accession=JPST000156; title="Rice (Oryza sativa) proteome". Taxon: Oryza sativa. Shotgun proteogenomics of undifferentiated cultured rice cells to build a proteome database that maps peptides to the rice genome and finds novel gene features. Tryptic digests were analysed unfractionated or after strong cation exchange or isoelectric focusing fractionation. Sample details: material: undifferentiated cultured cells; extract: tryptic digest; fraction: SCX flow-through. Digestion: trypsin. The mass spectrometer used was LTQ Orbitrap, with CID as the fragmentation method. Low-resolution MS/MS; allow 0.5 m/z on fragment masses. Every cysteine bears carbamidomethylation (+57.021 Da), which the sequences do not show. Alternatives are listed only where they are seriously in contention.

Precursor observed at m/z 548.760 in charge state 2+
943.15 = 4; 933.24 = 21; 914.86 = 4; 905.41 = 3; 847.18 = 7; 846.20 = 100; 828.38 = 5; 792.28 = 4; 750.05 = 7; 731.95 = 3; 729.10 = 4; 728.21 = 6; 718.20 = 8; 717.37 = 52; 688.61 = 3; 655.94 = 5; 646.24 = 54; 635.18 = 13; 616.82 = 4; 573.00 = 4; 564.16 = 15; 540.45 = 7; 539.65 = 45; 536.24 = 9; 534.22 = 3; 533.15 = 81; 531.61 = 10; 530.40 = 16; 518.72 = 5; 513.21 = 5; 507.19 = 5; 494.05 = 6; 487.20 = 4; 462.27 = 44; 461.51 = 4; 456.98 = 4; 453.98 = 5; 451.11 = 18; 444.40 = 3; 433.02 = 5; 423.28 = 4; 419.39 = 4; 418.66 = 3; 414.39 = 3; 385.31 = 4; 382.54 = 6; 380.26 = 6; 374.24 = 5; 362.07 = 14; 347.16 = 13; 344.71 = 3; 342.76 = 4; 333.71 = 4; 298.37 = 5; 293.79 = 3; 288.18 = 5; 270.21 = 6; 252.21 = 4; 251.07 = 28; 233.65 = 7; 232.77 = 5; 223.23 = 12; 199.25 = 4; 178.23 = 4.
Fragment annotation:
251.07: b2
347.16: y3
362.07: b3-H2O
433.02: b4-H2O
451.11: b4
462.27: y4
533.15: y5
534.22: y5 isotope
536.24: a5
539.65: precursor-H2O^2+
564.16: b5
635.18: b6
646.24: y6
717.37: y7
718.20: y7 isotope
828.38: y8-H2O
846.20: y8
847.18: y8 isotope
933.24: y9
Potential peptides:
  YSEALADAEK, very strong, 99%
Modifications: none
Chemical formula: C47H73N11O19
Matched intensity: 70%
Bonds covered: 7 of 9
Precursor neutral mass: 1095.505 Da
Residues whose order the peaks leave open: A8-K10